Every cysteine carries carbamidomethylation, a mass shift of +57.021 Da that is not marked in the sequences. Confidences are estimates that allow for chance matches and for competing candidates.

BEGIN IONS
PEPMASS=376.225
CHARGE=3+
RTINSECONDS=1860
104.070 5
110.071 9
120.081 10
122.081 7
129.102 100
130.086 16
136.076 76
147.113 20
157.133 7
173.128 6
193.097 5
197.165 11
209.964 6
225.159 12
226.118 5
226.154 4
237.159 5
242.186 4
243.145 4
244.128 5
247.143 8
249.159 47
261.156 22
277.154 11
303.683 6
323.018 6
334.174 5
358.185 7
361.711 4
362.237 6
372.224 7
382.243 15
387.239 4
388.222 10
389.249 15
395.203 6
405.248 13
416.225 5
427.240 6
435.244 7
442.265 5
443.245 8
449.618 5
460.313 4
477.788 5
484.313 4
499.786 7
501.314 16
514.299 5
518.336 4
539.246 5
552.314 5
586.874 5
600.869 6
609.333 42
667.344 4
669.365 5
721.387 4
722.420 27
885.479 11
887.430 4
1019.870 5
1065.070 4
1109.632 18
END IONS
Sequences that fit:
* KLYLGYKNK (0.99)
Modifications: none; Calculated monoisotopic mass: 1125.6546 Da; Bonds covered: 8 of 8; Protein's organism: Homo sapiens; Order not fixed by the main ion series: none
Assignments: y_1-H2O+ at 129.102 | Y immonium at 136.076 | int(LY-CO) at 249.159 | y_5+ at 609.333 | y_6+ at 722.420 | y_2+ at 261.156 | y_1+ at 147.113 | y_1-NH3+ at 130.086 | y_3+ at 389.249 | b_3+ at 405.248 | b_2-NH3+ at 225.159 | y_7+ at 885.479 | int(LY) at 277.154 | b_3-NH3+ at 388.222 | y_7++ at 443.245 | y_8++ at 499.786 | y_3-NH3+ at 372.224 | y_2-NH3+ at 244.128 | int(YLG) at 334.174 | y_4+ at 552.314 | b_6-NH3+ at 721.387 | b_4+ at 518.336 | y_2-H2O+ at 243.145 | b_2+ at 242.186 | b_3-H2O+ at 387.239 | y_6++ at 361.711

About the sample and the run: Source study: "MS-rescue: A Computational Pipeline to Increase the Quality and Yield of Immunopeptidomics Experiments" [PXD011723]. Material from Homo sapiens was analysed. Recorded for this sample: strain: Jurkat; material: cells; health: T-cell acute lymphoblastic leukemia; treatment: lysis with Triton X-100; dose: 0.113% (w/v); detergent concentration: high relative to critical micelle concentration; extract: HLA class I immunoprecipitation (W6/32); fraction: pooled odd fractions. No enzymatic digestion preceded the measurement of these peptides. The peptides were measured on Orbitrap Fusion Lumos.